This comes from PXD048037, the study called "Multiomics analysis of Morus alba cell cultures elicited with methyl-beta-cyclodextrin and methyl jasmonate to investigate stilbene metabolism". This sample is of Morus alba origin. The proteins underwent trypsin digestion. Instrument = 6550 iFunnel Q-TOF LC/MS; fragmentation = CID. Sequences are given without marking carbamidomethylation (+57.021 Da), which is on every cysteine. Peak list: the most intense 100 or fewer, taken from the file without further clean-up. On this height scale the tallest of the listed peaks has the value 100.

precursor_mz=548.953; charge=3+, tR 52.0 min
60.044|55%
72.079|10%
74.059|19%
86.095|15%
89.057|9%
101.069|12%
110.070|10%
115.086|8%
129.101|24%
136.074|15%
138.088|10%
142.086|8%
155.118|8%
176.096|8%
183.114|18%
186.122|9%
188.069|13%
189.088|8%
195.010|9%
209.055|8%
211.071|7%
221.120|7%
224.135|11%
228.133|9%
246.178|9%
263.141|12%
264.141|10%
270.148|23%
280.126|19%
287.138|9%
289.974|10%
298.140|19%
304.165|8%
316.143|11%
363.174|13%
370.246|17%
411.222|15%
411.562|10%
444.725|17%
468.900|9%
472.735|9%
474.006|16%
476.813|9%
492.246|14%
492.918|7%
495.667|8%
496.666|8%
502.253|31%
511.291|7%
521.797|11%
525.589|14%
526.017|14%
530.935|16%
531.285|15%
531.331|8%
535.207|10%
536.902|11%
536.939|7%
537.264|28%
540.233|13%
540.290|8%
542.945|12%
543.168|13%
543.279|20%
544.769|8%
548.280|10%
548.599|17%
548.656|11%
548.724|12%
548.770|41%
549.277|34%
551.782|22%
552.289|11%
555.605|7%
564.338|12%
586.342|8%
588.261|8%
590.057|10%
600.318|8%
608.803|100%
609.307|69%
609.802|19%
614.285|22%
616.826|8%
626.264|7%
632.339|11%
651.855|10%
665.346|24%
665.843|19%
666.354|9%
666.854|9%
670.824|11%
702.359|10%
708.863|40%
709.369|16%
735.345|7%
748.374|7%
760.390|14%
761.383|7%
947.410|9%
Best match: [Formyl]-LSSINVENVESNRR
P(correct): 35%
Neutral mass: 1643.837 Da
Fragment matches:
- 60.044: S immonium
- 72.079: V immonium
- 86.095: L/I immonium
- 142.086: b1
- 298.140: b3-H2O
- 411.222: b4-H2O
- 502.253: y8^2
- 542.945: prec-H2O^3
- 543.279: b5
- 551.782: y9^2
- 552.289: y9^2 isotope
- 608.803: y10^2
- 609.307: y10^2 isotope
- 665.346: y11^2
- 665.843: y11^2 isotope
- 708.863: y12^2
- 709.369: y12^2 isotope